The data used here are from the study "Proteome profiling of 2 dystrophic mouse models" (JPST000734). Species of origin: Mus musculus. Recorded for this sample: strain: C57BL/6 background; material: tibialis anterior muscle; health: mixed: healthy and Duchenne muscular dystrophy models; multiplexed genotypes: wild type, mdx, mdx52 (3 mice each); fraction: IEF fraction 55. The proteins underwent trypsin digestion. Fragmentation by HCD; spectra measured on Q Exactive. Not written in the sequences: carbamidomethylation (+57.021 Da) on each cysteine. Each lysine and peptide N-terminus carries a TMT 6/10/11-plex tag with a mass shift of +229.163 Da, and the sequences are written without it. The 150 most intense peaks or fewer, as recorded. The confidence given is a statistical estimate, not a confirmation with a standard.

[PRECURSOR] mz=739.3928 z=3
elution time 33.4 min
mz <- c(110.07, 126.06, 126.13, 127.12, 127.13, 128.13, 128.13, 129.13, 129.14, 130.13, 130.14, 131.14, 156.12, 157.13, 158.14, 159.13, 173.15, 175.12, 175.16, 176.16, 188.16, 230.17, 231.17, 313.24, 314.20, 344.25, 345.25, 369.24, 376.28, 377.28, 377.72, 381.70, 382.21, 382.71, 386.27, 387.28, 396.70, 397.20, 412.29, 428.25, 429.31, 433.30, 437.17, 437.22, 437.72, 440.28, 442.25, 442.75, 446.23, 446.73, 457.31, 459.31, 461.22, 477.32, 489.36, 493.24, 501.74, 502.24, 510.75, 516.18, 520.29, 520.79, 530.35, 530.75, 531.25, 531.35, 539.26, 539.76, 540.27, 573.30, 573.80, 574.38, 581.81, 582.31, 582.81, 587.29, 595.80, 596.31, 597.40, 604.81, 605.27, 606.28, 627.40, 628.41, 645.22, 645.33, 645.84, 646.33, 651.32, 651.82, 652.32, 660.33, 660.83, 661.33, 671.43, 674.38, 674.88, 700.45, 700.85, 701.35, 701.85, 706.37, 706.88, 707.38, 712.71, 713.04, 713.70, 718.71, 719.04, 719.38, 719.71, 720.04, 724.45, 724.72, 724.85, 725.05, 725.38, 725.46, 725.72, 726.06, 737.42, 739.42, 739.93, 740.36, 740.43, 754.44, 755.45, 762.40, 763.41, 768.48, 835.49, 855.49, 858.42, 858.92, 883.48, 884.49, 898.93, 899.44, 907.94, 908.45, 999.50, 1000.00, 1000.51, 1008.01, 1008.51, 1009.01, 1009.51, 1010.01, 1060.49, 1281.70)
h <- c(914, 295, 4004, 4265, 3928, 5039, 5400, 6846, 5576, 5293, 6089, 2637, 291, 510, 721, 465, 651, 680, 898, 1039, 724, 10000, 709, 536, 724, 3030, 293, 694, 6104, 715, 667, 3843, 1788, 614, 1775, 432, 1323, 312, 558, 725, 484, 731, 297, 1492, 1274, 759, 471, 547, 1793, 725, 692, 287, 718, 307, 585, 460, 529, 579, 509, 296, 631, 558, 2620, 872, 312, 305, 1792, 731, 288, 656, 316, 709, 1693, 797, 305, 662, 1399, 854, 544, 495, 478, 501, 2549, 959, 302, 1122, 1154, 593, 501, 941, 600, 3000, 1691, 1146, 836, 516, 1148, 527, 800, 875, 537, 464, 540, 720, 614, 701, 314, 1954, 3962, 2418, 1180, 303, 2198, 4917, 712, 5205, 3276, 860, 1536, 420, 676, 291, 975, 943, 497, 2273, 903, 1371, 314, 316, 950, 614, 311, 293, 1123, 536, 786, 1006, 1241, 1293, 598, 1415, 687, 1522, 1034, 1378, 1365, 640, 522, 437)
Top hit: RAPAEEVGIEEPPPTK with a calcium ion in place of two protons (+37.947 Da); the site is not settled
Confidence in the match: 0.90
Neutral mass: 2215.157 Da
Labelled peaks:
- y1, 376.28
- y2, 477.32
- y3, 574.38
- y4, 671.43
- y5, 768.48
- b1, 386.27
- b2, 457.31
- b5, 754.44
- b5^2+, 377.72
- b6^2+, 461.22
- b7^2+, 510.75
- b8^2+, 539.26
- b9^2+, 595.80
- b10^2+, 660.33
- b11^2+, 724.85
- y2-H2O, 459.31
- b2-NH3, 440.28
- b5-NH3, 737.42
- b7-H2O^2+, 501.74
- b7-NH3^2+, 502.24
- b8-NH3, 1060.49
- b8-NH3^2+, 530.75
- b9-NH3^2+, 587.29
- b10-H2O^2+, 651.32
- b10-NH3^2+, 651.82
- a2, 429.31
- E(ca)VGI internal, 437.17
- tag ion, 230.17
- reporter, 126.13
- reporter, 127.12
- reporter, 127.13
- reporter, 128.13
- reporter, 128.13
- reporter, 129.13
- reporter, 129.14
- reporter, 130.13
- reporter, 130.14
- reporter, 131.14
- tag ion isotope, 231.17
- y1 isotope, 377.28
- b1 isotope, 387.28
- b8-NH3^2+ isotope, 531.25
- b8^2+ isotope, 539.76
- b8^2+ 2nd isotope, 540.27
- b9^2+ isotope, 596.31
- b10-NH3^2+ isotope, 652.32
- b10^2+ isotope, 660.83
- b10^2+ 2nd isotope, 661.33
- b5 isotope, 755.45